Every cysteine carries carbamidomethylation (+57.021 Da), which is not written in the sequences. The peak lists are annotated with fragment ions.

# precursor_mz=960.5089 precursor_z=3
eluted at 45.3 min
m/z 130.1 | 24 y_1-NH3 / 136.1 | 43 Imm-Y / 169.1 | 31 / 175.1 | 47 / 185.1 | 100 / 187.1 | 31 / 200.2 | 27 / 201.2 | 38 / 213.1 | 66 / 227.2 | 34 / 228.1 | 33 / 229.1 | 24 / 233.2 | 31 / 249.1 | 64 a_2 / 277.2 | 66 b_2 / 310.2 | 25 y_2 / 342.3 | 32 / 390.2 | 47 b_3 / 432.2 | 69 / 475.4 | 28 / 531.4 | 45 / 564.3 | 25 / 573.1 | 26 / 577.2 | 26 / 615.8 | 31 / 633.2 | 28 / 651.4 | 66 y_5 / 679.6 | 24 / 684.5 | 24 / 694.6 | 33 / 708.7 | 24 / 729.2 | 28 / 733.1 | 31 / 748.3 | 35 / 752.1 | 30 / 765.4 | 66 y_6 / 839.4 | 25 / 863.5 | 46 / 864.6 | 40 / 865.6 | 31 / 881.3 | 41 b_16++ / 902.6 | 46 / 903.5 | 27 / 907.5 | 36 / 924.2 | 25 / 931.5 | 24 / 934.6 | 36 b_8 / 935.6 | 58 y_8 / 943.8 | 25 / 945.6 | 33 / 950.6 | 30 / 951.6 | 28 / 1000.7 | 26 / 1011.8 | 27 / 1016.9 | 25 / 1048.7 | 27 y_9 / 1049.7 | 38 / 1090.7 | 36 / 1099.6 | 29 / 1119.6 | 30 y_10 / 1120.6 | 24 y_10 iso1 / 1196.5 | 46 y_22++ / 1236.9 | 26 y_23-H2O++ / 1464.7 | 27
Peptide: YLIVSTTRPETLLGDTAIAVNPEDYK
Match probability: 90%
Matched intensity: 30%
Backbone bonds with an ion: 10 of 25
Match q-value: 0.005
Order not fixed by the main ion series: Y1-L2, S5-R8, P9-T16, A19-V20, P22-D24, Y25-K26

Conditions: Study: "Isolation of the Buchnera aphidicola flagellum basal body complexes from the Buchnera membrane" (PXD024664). The analysed material came from Buchnera aphidicola str. APS (Acyrthosiphon pisum). Sample details: strain: APS (symbiont of Acyrthosiphon pisum); material: Buchnera cells isolated from pea aphids; host: Acyrthosiphon pisum line LSR1, 4th instar. The enzyme used for digestion was trypsin. The peptides were measured on Orbitrap Fusion. Fragment m/z values are accurate only to about 0.5.